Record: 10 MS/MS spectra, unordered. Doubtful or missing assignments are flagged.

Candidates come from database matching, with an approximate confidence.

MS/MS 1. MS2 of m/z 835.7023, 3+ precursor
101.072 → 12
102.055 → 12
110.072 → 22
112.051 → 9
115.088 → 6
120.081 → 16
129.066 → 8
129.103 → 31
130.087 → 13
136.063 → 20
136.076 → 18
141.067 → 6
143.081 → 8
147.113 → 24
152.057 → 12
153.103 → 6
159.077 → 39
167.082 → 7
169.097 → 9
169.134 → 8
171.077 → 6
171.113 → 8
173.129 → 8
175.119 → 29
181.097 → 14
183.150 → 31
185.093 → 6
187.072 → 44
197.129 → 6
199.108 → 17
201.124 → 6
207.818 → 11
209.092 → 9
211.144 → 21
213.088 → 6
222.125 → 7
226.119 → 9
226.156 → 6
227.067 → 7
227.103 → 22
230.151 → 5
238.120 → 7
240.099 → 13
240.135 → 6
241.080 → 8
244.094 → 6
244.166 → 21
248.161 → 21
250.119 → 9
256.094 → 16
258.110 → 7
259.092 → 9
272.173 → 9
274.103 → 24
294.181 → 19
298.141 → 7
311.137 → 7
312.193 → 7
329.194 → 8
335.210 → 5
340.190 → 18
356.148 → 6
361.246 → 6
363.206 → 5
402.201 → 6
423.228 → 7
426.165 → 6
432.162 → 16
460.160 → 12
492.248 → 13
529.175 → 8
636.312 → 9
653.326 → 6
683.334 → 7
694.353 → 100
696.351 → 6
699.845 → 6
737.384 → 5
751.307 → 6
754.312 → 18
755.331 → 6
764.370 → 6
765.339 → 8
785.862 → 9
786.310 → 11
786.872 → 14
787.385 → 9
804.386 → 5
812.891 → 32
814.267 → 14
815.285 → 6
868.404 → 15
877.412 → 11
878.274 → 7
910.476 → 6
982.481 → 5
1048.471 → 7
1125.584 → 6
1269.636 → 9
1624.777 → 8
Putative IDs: {"DASST[Phospho]PIEPEEGSGGTYKEEITK": "75%", "DASS[Phospho]TPIEPEEGSGGTYKEEITK": "20%", "DAS[Phospho]STPIEPEEGSGGTYKEEITK": "5%"}
These differ only in where the modification sits.
Protein match: Uncharacterized protein (NCU06890, Q7S3G3)
Marked peaks under the best match:
b2	187.072
a2	159.077
y15²⁺	812.891
y1-H2O	129.103
y1	147.113
b3	274.103
y2	248.161
PIE internal	340.190
Y immonium	136.076
b3-H2O	256.094
y16-H2O²⁺	868.404
y1-NH3	130.087
E immonium	102.055
y16²⁺	877.412
y12	1269.636
y15	1624.777
EPE internal	356.148
y3	361.246
y13²⁺	699.845
y14²⁺	764.370
y10	1125.584
y2-H2O	230.151
y18²⁺	982.481

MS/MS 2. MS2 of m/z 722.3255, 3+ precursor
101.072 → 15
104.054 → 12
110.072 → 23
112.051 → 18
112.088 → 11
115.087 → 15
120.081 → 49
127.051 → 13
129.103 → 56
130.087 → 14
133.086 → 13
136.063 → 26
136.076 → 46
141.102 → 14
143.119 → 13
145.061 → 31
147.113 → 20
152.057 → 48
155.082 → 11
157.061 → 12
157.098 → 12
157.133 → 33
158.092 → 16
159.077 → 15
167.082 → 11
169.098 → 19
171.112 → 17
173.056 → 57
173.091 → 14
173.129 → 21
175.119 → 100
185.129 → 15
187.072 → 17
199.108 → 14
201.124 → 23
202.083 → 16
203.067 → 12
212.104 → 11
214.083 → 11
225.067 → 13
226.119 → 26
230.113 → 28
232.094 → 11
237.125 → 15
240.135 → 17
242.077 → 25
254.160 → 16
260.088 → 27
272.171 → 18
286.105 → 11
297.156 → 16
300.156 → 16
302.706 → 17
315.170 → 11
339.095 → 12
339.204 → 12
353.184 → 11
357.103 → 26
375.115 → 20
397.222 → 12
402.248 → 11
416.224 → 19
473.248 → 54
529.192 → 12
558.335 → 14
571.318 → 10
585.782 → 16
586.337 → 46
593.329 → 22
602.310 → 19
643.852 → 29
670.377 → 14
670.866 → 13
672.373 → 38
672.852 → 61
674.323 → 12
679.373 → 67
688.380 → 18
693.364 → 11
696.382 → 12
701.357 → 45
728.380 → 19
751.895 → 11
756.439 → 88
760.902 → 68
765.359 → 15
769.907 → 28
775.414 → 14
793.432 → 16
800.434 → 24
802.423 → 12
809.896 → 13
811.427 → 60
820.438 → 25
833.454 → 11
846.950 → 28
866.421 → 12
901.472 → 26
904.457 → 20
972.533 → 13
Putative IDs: {"DGSDATYATGRFS[Phospho]PTGVAGVR": "99%"}
Intensity explained: 39% | Protein match: 1-phosphatidylinositol-4-phosphate 5-kinase (mss4, Q7S575)
Marked peaks:
y1	175.119
y8	756.439
y15-H3PO4²⁺	760.902
y14-H3PO4²⁺	679.373
y16-H3PO4²⁺	811.427
b2	173.056
F immonium	120.081
Y immonium	136.076
a2	145.061
y13-H3PO4²⁺	643.852
ATG internal	230.113
y17-H3PO4²⁺	846.950
b3	260.088
b4-H2O	357.103
b3-H2O	242.077
y12-H3PO4²⁺	593.329
b4	375.115
y18-H3PO4²⁺	904.457
y1-NH3	158.092
y6	558.335
y10-H3PO4	972.533
y15²⁺	809.896
b6-H2O	529.192
y4	402.248
R-NH3 immonium	112.088
a3	232.094
ATG-H2O internal	212.104

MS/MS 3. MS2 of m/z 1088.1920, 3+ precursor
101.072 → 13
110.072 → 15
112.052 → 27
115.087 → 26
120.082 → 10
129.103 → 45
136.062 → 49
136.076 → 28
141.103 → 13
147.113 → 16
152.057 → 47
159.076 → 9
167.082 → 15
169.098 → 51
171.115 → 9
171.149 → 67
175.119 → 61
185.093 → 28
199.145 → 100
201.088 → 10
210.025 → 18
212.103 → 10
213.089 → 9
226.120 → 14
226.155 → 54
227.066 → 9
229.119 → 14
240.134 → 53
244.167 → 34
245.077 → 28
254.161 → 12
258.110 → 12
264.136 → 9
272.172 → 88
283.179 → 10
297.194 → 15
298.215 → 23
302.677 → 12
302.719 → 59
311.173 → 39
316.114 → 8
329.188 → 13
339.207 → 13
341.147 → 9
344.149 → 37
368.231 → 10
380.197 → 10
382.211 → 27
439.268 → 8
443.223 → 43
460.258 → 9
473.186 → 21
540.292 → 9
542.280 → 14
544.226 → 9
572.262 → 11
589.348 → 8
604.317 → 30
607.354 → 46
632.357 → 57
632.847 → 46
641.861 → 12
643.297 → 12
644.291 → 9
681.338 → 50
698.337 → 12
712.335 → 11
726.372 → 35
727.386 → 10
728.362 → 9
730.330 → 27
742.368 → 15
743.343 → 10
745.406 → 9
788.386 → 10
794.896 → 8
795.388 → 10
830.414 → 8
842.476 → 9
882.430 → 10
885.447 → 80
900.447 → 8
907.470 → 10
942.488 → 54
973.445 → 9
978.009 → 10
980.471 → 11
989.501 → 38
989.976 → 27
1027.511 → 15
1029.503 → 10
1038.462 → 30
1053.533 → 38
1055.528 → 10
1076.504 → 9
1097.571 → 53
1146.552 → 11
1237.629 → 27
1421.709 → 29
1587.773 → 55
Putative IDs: {"VVVEDEASAAPAAAPKAPS[Phospho]PSPSPAPPSGSSTPR": "90%", "VVVEDEASAAPAAAPKAPSPS[Phospho]PSPAPPSGSSTPR": "5%"}
These differ only in where the modification sits.
Intensity explained: 41% | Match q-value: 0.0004 | Protein match: DnaJ domain-containing protein (NCU06052, Q7S4Z8)
Marked peaks under the best match:
b2	199.145
y2	272.172
y9	885.447
a2	171.149
y1	175.119
y17-H3PO4	1587.773
y20-H3PO4²⁺	942.488
y24-H3PO4²⁺	1097.571
AAP internal	240.134
y9²⁺	443.223
AAPA internal	311.173
y11	1053.533
VED internal	344.149
y15	1421.709
y13	1237.629
b3	298.215
APK internal	297.194
b7	742.368
b5	542.280
y2-H2O	254.161
y24²⁺	1146.552
b9-H2O	882.430
y8	788.386
AAPK internal	368.231
parent-H3PO4³⁺	1055.528
y21-H3PO4²⁺	978.009
y4	460.258
b9	900.447
DEA internal	316.114

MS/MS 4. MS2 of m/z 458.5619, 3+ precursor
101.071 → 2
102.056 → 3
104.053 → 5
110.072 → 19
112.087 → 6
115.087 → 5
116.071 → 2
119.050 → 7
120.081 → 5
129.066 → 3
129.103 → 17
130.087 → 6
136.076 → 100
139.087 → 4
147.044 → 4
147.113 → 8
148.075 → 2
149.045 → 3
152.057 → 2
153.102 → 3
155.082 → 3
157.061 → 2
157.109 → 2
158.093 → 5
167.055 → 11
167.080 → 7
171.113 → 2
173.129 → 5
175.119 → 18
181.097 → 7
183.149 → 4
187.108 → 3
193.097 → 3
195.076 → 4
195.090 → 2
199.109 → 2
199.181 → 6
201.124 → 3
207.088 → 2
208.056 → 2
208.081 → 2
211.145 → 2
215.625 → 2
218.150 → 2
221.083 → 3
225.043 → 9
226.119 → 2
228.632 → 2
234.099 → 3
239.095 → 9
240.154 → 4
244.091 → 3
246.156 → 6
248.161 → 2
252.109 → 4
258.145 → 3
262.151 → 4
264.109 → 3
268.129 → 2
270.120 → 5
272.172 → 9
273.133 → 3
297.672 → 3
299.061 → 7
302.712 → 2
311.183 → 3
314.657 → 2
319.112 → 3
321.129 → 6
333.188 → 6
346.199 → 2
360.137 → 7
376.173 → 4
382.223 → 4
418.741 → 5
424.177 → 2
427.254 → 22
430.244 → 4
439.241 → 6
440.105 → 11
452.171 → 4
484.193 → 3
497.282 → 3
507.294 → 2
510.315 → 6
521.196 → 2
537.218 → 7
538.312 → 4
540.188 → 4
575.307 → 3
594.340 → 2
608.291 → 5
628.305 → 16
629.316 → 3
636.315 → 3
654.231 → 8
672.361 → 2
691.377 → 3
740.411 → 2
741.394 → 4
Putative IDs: {"LQVS[Phospho]PPPPTETK": "90%"}
Intensity explained: 8% | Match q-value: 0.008 | Protein match: Uncharacterized protein (NCU07238, Q7RWA8)
Marked peaks:
y1-H2O	129.103
y1	147.113
y1-NH3	130.087
y5	575.307
E immonium	102.056
Q immonium	101.071
y2	248.161
y6	672.361
y2-NH3²⁺	116.071
b5-H3PO4	507.294

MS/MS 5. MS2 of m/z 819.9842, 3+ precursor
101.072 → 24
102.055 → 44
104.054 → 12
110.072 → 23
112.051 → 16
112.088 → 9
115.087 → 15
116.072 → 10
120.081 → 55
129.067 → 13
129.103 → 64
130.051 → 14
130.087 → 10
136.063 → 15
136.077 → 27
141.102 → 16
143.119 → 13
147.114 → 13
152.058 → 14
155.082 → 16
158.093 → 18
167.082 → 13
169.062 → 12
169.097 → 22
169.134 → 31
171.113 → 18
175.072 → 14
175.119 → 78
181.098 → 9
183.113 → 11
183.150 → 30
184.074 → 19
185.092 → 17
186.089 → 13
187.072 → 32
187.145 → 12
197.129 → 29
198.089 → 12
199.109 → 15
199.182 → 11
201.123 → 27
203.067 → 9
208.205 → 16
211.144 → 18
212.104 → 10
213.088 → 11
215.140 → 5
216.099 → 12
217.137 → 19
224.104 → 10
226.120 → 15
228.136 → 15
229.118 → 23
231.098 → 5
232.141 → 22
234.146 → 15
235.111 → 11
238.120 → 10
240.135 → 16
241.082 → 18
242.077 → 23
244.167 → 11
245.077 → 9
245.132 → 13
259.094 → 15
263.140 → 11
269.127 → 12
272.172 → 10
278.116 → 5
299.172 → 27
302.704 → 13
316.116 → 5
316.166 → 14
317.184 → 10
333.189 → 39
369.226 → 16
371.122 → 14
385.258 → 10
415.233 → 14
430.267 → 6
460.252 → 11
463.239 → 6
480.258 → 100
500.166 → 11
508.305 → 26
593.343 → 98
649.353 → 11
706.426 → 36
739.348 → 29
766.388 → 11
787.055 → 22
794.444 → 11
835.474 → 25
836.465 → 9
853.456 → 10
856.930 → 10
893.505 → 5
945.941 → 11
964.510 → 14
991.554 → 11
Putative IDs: {"DSGNQS[Phospho]DELGS[Phospho]DEEEILFTGR": "75%", "DS[Phospho]GNQSDELGS[Phospho]DEEEILFTGR": "10%", "DS[Phospho]GNQS[Phospho]DELGSDEEEILFTGR": "5%"}
These differ only in where the modification sits.
Protein match: R3H-associated N-terminal domain-containing protein (NCU06609, Q7S9Q6)
Marked peaks under the best match:
y4	480.258
y5	593.343
y1	175.119
F immonium	120.081
E immonium	102.055
y3	333.189
y6	706.426
y7	835.474
Q immonium	101.072
b3-H2O	242.077
y2	232.141
y1-NH3	158.093
y8	964.510
y3-NH3	316.166
a2	175.072
R-NH3 immonium	112.088
b2	203.067

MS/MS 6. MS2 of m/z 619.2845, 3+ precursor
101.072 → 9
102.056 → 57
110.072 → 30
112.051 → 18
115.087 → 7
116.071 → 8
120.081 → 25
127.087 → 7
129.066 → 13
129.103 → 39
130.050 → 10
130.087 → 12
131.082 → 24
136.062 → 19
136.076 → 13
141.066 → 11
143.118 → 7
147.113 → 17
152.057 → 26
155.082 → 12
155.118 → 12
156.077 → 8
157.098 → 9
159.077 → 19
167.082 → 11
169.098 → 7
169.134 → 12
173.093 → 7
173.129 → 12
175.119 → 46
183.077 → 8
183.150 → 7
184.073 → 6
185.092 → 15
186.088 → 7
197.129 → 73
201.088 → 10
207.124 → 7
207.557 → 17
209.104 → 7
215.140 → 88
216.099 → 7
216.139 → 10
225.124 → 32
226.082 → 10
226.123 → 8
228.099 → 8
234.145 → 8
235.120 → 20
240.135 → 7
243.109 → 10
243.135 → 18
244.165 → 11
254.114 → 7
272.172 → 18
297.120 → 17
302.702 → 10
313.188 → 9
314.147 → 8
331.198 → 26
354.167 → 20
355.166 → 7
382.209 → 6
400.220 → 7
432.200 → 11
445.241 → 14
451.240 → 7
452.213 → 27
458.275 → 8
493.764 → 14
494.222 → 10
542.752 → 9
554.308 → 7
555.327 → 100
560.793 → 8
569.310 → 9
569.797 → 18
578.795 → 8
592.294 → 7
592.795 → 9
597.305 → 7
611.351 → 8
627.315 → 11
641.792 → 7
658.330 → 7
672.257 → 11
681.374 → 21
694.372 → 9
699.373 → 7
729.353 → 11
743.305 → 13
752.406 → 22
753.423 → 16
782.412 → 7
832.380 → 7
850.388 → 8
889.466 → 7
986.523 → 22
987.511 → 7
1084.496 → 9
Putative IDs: {"ELEANQSPHAGS[Phospho]PPSVR": "99%"}
Intensity explained: 38% | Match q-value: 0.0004 | Protein match: DUF8035 domain-containing protein (NCU09502, Q7S1G9)
Marked peaks:
y5	555.327
a2	215.140
a1	102.056
y1	175.119
b2-H2O	225.124
H immonium	110.072
y10-H3PO4	986.523
y8-H3PO4	752.406
y7-H3PO4	681.374
b3-H2O	354.167
b2	243.135
y9-H3PO4²⁺	445.241
y10-H3PO4²⁺	493.764
y9²⁺	494.222
Q immonium	101.072
y10²⁺	542.752
y10	1084.496
y8	850.388
ANQ internal	314.147
y4	458.275
y8-H2O	832.380
y13-H3PO4²⁺	658.330
y12-NH3²⁺	641.792
y9-H3PO4	889.466

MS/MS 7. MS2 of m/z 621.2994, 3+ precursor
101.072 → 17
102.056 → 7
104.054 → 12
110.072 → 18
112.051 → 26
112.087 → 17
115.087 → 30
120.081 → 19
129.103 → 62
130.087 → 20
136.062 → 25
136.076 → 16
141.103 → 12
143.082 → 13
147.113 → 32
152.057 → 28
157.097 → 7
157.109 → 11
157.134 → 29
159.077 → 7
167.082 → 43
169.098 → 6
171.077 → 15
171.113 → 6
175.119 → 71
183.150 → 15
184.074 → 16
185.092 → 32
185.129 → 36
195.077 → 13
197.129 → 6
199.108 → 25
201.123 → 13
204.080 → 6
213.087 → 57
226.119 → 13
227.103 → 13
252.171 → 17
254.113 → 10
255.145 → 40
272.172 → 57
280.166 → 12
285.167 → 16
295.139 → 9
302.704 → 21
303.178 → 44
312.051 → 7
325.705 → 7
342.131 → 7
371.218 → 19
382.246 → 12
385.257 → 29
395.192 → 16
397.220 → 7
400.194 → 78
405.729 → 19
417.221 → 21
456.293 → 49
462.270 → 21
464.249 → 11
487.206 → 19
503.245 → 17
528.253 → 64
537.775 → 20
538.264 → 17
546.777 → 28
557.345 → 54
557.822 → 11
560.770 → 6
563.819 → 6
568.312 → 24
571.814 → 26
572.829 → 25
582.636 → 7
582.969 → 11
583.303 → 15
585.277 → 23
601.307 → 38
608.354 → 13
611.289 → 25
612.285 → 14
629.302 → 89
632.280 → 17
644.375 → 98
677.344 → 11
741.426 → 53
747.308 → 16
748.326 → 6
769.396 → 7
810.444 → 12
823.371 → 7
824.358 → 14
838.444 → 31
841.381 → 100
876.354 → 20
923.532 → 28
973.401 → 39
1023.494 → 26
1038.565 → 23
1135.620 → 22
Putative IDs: {"RQDQTPDIS[Phospho]PSTALPR": "99%"}
Intensity explained: 57% | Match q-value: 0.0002 | Protein match: Phospholipid metabolism enzyme regulator (NCU08961, V5IMV5)
Marked peaks:
b7	841.381
y6	644.375
b5	629.302
b3	400.194
y1	175.119
b4	528.253
PD internal	213.087
y2	272.172
y5	557.345
y7	741.426
y4	456.293
PS-H2O internal	167.082
y2-NH3	255.145
a5	601.307
AL internal	185.129
PS internal	185.092
AL-CO internal	157.134
y3	385.257
y9-H3PO4	923.532
b9-H3PO4	1023.494
TP internal	199.108
b5-H2O	611.289
y11-H3PO4²⁺	568.312
y10-H3PO4	1038.565
y11-H3PO4	1135.620
y9-H3PO4²⁺	462.270
y7²⁺	371.218
y8-H3PO4²⁺	405.729
R-NH3 immonium	112.087
Q immonium	101.072
b2	285.167
b7-NH3	824.358
y8-H3PO4	810.444
y1-H2O	157.109
PS-CO internal	157.097
b7-H2O	823.371
b10-H3PO4²⁺	560.770
TP-CO internal	171.113

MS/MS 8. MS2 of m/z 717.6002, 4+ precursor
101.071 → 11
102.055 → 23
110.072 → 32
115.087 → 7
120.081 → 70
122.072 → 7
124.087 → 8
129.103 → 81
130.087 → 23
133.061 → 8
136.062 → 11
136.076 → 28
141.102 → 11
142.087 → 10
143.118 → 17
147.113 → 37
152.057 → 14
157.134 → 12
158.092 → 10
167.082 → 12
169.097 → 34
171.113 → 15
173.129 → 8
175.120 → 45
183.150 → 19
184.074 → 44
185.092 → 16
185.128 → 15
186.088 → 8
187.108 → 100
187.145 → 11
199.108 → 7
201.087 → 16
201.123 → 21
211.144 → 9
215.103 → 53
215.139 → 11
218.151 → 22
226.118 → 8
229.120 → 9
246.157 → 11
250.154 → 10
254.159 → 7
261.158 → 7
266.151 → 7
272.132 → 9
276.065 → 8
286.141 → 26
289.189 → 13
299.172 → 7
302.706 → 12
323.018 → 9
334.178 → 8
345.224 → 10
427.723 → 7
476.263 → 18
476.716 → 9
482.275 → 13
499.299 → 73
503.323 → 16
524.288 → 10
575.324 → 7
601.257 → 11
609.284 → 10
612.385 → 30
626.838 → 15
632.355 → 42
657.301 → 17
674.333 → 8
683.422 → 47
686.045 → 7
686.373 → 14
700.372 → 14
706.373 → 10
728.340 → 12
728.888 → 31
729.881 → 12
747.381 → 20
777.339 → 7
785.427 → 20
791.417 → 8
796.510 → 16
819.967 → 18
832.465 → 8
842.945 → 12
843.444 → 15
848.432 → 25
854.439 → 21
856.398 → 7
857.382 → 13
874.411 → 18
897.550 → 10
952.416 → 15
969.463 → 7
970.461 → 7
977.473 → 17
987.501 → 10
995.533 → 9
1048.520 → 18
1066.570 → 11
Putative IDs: {"RPVS[Phospho]SHHAPPAYGDESTTTLALPINR": "45%", "RPVSS[Phospho]HHAPPAYGDESTTTLALPINR": "45%"}
These differ only in where the modification sits.
Protein match: Protein transport protein sec73 (NCU01465, V5ILK3)
Marked peaks under the best match:
y4	499.299
y6	683.422
y1	175.120
H immonium	110.072
y5	612.385
Y immonium	136.076
E immonium	102.055
b8-H3PO4	854.439
y7	796.510
b8	952.416
y4-NH3	482.275
y1-NH3	158.092
y4²⁺	250.154
y8	897.550
b11²⁺	609.284
b8²⁺	476.716
y2-NH3	272.132
b8-H3PO4²⁺	427.723
b2	254.159
APP internal	266.151

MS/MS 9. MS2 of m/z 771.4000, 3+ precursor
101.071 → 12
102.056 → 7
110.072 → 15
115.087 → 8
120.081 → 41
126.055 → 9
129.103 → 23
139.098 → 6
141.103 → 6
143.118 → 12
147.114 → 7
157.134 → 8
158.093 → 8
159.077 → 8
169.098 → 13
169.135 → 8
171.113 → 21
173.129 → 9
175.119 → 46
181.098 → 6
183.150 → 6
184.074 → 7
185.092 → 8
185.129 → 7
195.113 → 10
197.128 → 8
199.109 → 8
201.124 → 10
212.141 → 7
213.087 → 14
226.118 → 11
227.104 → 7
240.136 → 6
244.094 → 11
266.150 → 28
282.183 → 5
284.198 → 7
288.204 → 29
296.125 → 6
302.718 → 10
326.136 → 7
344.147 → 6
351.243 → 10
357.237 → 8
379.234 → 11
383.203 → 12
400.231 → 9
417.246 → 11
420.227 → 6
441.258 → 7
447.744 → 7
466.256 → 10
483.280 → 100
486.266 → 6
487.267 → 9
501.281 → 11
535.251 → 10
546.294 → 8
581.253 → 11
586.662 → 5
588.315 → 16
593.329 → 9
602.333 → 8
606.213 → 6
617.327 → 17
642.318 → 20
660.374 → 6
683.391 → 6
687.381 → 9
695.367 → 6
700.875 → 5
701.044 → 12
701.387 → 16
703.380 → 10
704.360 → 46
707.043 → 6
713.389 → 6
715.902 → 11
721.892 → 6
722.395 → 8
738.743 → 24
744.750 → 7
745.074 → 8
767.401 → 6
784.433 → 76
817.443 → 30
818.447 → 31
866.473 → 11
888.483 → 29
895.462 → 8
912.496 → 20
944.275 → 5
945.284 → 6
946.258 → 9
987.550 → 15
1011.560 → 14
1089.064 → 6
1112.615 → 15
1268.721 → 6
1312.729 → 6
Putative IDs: {"SRRT[Phospho]PPPQSLTVQPVTSPQR": "55%", "S[Phospho]RRTPPPQSLTVQPVTSPQR": "40%"}
These differ only in where the modification sits.
Protein match: COPII coat assembly protein sec16 (sec16, Q9HEC9)
Marked peaks under the best match:
b4-H3PO4	483.280
y7	784.433
y1	175.119
parent-H3PO4³⁺	738.743
y8	912.496
b11-H2O²⁺	642.318
y5	588.315
y10	1112.615
y9	1011.560
Q immonium	101.071
y3-NH3	383.203
b13-H3PO4²⁺	715.902
y16²⁺	866.473
b4	581.253
b9-H2O²⁺	535.251
y4	487.267
y6	687.381
y3	400.231
y8-NH3	895.462
y1-NH3	158.093
b11-H3PO4²⁺	602.333
y8-H2O²⁺	447.744
y12	1312.729
PPPQ internal	420.227
y7-NH3	767.401

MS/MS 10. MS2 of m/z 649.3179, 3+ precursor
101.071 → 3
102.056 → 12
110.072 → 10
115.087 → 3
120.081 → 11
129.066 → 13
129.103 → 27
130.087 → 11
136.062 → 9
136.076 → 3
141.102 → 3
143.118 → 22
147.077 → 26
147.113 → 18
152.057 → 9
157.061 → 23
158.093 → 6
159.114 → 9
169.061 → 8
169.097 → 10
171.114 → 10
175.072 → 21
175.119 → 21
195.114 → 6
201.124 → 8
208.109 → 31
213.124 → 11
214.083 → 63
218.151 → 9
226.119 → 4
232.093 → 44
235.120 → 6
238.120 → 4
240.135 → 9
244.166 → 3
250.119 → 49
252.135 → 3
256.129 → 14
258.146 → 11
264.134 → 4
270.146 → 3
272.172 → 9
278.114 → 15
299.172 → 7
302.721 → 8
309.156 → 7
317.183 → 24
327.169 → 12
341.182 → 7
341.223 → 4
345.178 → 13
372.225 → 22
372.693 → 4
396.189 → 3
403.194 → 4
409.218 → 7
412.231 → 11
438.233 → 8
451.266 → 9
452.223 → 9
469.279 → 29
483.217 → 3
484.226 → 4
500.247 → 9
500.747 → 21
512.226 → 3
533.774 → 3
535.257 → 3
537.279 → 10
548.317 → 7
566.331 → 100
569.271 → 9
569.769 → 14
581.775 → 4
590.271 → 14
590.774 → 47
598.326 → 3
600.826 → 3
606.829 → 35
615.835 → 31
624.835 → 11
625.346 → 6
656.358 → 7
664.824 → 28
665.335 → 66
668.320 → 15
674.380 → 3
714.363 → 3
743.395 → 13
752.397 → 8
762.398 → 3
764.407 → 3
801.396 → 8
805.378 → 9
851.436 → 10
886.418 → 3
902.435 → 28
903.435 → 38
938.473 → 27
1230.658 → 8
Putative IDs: {"SSGLSSVPASRPSS[Phospho]PPPGAK": "75%", "SSGLSSVPASRPS[Phospho]SPPPGAK": "15%", "SSGLSSVPAS[Phospho]RPSSPPPGAK": "5%"}
These differ only in where the modification sits.
Protein match: Nitrogen catabolic enzyme regulatory protein (nit-2, P19212)
Marked peaks under the best match:
y6	566.331
b3-H2O	214.083
b3	232.093
y13-H3PO4²⁺	615.835
y5	469.279
y13²⁺	664.824
y1-H2O	129.103
a2	147.077
a4	317.183
b2-H2O	157.061
y4	372.225
b2	175.072
y1	147.113
PAS internal	256.129
b4	345.178
b4-H2O	327.169
y3-NH3	258.146
y1-NH3	130.087
PASR internal	412.231
b19-H3PO4²⁺	851.436
y2	218.151
y16²⁺	801.396
y16-H3PO4²⁺	752.397
y2-NH3	201.124
y13-H3PO4	1230.658
PAS-H2O internal	238.120
PGA internal	226.119
PPG internal	252.135
y14²⁺	714.363

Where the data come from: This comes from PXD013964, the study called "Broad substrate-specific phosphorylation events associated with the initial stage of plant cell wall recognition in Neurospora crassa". The sample comes from Neurospora crassa. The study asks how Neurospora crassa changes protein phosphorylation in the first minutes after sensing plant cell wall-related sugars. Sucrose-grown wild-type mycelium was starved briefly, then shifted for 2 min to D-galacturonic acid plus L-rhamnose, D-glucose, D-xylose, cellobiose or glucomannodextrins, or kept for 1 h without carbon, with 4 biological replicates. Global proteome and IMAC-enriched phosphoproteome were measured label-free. Protein cleavage by trypsin. MS/MS acquired on Q Exactive.